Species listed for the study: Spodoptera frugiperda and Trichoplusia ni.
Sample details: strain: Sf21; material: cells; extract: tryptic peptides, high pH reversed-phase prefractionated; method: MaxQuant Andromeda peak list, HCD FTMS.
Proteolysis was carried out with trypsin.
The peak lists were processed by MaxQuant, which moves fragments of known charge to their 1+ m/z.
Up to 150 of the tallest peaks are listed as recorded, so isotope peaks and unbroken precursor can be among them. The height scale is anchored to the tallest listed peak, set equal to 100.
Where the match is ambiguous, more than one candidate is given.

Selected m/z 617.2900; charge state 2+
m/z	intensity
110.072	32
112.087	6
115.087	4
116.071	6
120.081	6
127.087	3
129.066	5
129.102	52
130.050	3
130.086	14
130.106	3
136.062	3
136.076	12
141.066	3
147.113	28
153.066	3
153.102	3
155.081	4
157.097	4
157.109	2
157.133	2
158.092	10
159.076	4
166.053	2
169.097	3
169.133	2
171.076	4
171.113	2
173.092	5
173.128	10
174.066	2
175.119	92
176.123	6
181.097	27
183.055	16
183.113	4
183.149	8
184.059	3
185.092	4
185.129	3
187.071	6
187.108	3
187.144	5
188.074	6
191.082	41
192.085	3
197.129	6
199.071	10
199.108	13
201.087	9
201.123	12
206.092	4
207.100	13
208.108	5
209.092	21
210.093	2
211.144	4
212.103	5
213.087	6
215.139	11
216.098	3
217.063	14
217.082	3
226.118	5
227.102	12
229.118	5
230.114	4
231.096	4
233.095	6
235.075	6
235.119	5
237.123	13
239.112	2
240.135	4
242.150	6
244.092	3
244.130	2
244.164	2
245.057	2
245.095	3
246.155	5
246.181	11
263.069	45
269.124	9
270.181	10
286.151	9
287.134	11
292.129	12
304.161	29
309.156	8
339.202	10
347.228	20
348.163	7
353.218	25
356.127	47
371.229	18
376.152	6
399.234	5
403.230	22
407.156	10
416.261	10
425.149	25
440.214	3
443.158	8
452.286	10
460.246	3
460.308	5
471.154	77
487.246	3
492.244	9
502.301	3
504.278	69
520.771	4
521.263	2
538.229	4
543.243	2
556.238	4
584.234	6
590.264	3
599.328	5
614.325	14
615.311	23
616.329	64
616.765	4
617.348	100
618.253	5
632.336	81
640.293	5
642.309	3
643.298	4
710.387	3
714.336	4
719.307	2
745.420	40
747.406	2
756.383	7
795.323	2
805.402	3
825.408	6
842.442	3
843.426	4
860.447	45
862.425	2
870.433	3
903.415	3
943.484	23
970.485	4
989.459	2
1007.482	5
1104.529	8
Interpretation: EPM[Oxidation]DLQTVER - high, 99%
Mods: oxidation on M3
Calculated mass: 1232.5707 Da
Precursor mass error: -4.3 ppm
Share of listed intensity explained: 45%
Peak annotations:
  112.09 imm(R-NH3)
  157.11 y1-H2O
  158.09 y1-NH3
  173.13 internal-TV-CO
  175.12 y1
  176.12 y1 isotope
  183.11 internal-TV-H2O
  199.11 a2
  201.12 internal-TV
  209.09 b2-H2O
  210.09 b2-H2O isotope
  212.10 internal-QT-H2O
  227.10 b2
  229.12 internal-DL
  230.11 internal-QT
  235.08 internal-M[Oxidation]D-CO
  242.15 internal-LQ
  245.10 internal-PM[Oxidation]
  263.07 internal-M[Oxidation]D
  286.15 y2-H2O
  287.13 y2-NH3
  304.16 y2
  356.13 b3-H2O
  376.15 internal-M[Oxidation]DL
  403.23 y3
  471.15 b4-H2O
  487.25 y4-NH3
  504.28 y4
  584.23 b5-H2O
  614.33 y5-H2O
  615.31 y5-NH3
  632.34 y5
  745.42 y6
  842.44 y7-H2O
  843.43 y7-NH3
  860.45 y7
  943.48 y8-CH4SO
  1007.48 y8
  1104.53 y9